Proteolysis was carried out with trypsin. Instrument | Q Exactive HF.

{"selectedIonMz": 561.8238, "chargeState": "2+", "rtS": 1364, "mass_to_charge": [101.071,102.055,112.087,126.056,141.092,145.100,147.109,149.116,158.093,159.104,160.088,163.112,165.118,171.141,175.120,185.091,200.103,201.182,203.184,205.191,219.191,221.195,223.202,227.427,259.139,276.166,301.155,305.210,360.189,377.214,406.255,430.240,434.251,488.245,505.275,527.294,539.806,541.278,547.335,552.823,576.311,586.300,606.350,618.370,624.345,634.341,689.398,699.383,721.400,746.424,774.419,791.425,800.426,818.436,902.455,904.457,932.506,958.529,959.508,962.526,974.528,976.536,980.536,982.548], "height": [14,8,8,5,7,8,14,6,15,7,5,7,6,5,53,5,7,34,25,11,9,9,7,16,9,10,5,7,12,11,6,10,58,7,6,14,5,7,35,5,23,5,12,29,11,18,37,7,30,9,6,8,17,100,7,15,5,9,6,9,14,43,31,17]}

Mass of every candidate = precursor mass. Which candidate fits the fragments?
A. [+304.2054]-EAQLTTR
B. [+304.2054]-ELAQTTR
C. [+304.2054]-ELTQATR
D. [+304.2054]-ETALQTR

B, that is, [+304.2054]-ELAQTTR. Matched b and y ions: 6 for A, 10 for B, 6 for C and 5 for D.

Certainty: 0.99
Assignments: 101.071 (immonium Q) | 102.055 (immonium E) | 112.087 (immonium R-NH3) | 158.093 (y1-NH3) | 175.120 (y1) | 259.139 (y2-NH3) | 276.166 (y2) | 305.210 (cleaved tag) | 360.189 (y3-NH3) | 377.214 (y3) | 406.255 (a1) | 434.251 (b1) | 488.245 (y4-NH3) | 505.275 (y4) | 547.335 (b2) | 552.823 (parent-H2O 2+) | 576.311 (y5) | 618.370 (b3) | 689.398 (y6) | 746.424 (b4)
Probable second peptide in the scan: [+304.2054]-SGGGAVGGEK[+304.2054]DPPPPGTR, 4+, precursor 561.81. Ions: 430.240 (y4) | 527.294 (y5) | 624.345 (y6) | 634.341 (b5) | 721.400 (y7)